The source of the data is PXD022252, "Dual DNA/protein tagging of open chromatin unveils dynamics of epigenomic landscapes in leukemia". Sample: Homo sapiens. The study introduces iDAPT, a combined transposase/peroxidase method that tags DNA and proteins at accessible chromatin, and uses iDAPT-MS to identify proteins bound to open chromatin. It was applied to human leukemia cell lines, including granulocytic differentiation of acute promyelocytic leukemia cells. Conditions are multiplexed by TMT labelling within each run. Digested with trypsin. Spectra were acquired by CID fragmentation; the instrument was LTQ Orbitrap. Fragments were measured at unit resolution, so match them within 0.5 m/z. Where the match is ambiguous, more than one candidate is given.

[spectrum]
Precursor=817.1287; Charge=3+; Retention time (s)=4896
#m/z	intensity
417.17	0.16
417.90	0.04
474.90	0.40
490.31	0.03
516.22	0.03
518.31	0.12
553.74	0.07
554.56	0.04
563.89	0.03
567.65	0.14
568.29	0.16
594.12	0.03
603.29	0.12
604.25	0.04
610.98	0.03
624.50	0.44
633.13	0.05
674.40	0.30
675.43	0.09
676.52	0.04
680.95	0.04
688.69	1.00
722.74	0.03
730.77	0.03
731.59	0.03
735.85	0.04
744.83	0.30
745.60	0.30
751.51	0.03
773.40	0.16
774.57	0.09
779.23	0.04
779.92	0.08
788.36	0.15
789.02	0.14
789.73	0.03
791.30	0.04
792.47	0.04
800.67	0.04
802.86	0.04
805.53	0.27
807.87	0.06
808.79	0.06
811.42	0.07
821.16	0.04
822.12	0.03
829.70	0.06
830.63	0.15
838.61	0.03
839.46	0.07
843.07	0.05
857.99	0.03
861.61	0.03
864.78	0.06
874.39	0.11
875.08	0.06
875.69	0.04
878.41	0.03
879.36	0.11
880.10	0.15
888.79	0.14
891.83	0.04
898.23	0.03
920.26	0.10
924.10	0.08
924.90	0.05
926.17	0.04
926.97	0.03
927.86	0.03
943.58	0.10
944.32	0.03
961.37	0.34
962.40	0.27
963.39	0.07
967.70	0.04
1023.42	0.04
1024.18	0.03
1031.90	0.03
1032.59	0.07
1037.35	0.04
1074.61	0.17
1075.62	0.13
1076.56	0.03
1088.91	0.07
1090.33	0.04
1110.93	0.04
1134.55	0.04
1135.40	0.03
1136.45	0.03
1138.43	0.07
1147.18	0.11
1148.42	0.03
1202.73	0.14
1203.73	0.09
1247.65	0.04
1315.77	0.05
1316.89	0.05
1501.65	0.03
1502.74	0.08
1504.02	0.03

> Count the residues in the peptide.
The peptide is 18 residues long.

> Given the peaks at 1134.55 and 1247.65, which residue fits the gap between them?
The gap is 113.10, which matches leucine or isoleucine (L/I), residue mass 113.08.

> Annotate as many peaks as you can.
417.17: b3++; 474.90: b4++; 516.22: y4; 518.31: b5++; 568.29: b6++; 603.29: y5; 604.25: y5 iso1; 624.50: b7++; 674.40: y6; 675.43: y6 iso1; 688.69: b8++; 744.83: b9++; 751.51: y14++; 773.40: y7; 774.57: y7 iso1; 779.92: b10-NH3++ or b10-H2O++; 788.36: b10++; 805.53: a3; 874.39: y8; 879.36: b12-H2O++; 888.79: b12++; 924.10: b13++; 961.37: y9; 1074.61: y10; 1075.62: y10 iso1; 1134.55: b6; 1202.73: y11; 1203.73: y11 iso1; 1247.65: b7; 1315.77: y12; 1316.89: y12 iso1

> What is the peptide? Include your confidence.
1. [+229.1629]-K[+229.1629]MDDSVLQLSTVASELVR [confident, 99%]

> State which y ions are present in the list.
y4, y5, y6, y7, y8, y9, y10, y11, y12 and y14.